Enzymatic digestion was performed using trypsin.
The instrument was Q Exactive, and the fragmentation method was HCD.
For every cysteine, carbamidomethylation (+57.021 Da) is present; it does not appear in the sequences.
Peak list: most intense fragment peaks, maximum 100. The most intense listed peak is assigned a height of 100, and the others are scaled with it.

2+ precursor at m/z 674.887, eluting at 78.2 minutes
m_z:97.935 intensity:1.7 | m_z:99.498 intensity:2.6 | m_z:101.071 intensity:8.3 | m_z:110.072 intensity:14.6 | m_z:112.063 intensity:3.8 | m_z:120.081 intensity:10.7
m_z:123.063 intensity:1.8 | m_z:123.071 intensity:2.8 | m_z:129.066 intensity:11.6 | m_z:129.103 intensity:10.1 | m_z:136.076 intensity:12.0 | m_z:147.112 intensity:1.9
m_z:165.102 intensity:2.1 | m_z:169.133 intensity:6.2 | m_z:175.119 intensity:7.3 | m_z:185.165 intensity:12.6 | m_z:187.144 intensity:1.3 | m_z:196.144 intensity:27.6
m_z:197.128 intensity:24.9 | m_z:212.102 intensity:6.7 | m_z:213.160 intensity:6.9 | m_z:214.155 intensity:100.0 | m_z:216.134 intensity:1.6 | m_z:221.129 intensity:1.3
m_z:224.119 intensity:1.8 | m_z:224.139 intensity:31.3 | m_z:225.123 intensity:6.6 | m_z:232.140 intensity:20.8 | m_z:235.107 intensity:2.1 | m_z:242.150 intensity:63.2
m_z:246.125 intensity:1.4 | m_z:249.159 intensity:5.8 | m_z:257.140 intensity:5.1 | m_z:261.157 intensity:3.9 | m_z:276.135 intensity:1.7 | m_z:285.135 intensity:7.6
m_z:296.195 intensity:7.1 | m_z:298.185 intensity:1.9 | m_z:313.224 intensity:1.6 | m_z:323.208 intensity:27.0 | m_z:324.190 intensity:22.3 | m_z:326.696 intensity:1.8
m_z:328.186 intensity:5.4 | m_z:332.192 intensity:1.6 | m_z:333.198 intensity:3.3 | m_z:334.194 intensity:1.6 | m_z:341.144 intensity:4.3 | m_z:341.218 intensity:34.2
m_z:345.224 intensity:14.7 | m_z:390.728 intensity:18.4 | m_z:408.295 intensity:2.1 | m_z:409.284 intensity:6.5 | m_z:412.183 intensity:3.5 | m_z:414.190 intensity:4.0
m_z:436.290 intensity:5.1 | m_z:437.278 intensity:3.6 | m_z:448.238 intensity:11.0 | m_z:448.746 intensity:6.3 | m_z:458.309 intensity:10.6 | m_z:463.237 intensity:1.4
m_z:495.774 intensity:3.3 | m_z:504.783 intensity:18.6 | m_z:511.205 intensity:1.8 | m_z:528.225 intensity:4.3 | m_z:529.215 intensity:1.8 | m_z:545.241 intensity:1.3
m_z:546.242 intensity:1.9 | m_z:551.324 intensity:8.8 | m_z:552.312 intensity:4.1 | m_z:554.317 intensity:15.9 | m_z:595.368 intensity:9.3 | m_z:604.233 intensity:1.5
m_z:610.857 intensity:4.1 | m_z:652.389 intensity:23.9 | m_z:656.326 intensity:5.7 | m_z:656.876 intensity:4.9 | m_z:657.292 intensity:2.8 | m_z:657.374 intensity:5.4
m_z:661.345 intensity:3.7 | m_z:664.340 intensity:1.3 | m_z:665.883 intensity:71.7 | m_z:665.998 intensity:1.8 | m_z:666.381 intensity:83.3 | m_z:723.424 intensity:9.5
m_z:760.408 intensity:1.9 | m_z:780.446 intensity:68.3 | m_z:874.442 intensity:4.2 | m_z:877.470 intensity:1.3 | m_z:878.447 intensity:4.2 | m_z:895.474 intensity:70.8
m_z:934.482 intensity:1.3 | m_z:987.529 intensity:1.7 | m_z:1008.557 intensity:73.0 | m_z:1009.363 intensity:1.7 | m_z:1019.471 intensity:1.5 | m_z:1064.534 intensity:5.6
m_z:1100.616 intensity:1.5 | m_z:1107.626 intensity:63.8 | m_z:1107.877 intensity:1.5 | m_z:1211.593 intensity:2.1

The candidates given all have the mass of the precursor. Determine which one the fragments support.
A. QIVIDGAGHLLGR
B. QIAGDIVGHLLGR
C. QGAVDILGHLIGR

A; QIVIDGAGHLLGR. Matched b and y ions: 19 for A, 11 for B and 8 for C.

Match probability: 99%
Peak labels: 175.119 = y1, 232.140 = y2, 345.224 = y3, 458.309 = y4, 595.368 = y5, 652.389 = y6, 326.696 = y6^2, 723.424 = y7, 780.446 = y8, 390.728 = y8^2, 895.474 = y9, 448.238 = y9^2, 1008.557 = y10, 504.783 = y10^2, 1107.626 = y11, 554.317 = y11^2, 610.857 = y12^2, 242.150 = b2, 341.218 = b3, 877.470 = y9-H2O, 878.447 = y9-NH3, 495.774 = y10-H2O^2, 224.139 = b2-H2O, 225.123 = b2-NH3, 323.208 = b3-H2O, 324.190 = b3-NH3, 436.290 = b4-H2O, 437.278 = b4-NH3, 551.324 = b5-H2O, 874.442 = b9-NH3, 987.529 = b10-NH3, 1100.616 = b11-NH3, 101.071 = a1, 214.155 = a2, 313.224 = a3, 665.883 = precursor-H2O^2, 666.381 = precursor-NH3^2, 129.066 = int GA, 185.165 = int IV-CO, 213.160 = int IV, 328.186 = int VID, 110.072 = immonium H